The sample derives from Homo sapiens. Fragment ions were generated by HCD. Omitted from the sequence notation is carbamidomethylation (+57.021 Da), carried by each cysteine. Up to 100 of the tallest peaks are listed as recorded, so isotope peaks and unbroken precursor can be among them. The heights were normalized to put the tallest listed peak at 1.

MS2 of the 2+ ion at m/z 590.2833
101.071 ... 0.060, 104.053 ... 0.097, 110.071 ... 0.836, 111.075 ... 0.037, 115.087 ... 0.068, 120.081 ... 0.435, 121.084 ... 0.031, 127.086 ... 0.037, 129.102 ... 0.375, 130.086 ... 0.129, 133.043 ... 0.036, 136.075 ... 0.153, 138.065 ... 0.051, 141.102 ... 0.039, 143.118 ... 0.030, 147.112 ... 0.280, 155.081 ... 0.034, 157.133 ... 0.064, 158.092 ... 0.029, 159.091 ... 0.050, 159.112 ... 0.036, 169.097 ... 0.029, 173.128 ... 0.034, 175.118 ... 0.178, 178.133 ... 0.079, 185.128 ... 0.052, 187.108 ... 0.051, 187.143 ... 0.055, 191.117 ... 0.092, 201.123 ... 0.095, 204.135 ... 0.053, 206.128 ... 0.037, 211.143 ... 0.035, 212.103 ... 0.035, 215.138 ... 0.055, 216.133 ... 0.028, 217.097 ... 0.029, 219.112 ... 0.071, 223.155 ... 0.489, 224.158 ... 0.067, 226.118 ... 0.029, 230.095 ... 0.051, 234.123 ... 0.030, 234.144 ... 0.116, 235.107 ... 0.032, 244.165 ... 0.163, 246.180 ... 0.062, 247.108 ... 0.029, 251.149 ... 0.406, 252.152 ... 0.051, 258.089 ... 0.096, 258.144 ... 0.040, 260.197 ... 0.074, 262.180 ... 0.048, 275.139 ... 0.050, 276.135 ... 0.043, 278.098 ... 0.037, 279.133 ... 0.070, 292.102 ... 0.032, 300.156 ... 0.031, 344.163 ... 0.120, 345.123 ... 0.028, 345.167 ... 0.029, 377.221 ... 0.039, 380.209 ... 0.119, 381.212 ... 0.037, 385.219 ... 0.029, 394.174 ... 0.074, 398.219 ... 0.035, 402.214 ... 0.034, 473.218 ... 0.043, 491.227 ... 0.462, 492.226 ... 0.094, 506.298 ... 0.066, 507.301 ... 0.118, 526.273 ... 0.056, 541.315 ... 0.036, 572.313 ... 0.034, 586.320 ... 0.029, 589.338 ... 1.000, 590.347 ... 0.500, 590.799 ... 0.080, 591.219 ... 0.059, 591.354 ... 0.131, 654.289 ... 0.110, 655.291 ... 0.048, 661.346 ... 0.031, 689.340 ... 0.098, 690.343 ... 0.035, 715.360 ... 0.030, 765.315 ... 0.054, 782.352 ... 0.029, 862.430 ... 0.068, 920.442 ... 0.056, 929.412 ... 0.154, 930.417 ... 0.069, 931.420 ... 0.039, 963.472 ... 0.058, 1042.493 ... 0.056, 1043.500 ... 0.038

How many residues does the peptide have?
It has 9 residues.

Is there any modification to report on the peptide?
None to report.

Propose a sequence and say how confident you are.
  HLFQYPCSK: 99%

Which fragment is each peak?
101.071  Q immonium
110.071  H immonium
111.075  H immonium M+1
120.081  F immonium
121.084  F immonium M+1
129.102  y1-H2O
130.086  y1-NH3
133.043  C(cam) immonium
136.075  Y immonium
147.112  y1
216.133  y2-H2O
223.155  a2
224.158  a2 M+1
230.095  internal-PC-CO
234.144  y2
251.149  b2
252.152  b2 M+1
258.089  internal-PC
276.135  internal-FQ
345.123  internal-PCS
380.209  b3-H2O
381.212  b3-H2O M+1
394.174  y3
398.219  b3
473.218  y4-H2O
491.227  y4
492.226  y4 M+1
526.273  b4
654.289  y5
655.291  y5 M+1
661.346  a5
689.340  b5
690.343  b5 M+1
765.315  y6-NH3
782.352  y6
929.412  y7
930.417  y7 M+1
931.420  y7 M+2
1042.493  y8
1043.500  y8 M+1

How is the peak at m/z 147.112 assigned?
For m/z 147.112, the assignment is y1: the last residue (K), charge 1+.

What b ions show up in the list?
b2, b3, b4 and b5.

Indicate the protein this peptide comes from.
Echinoderm microtubule-associated protein-like 4 (EML4, Q9HC35), residues 814 to 822.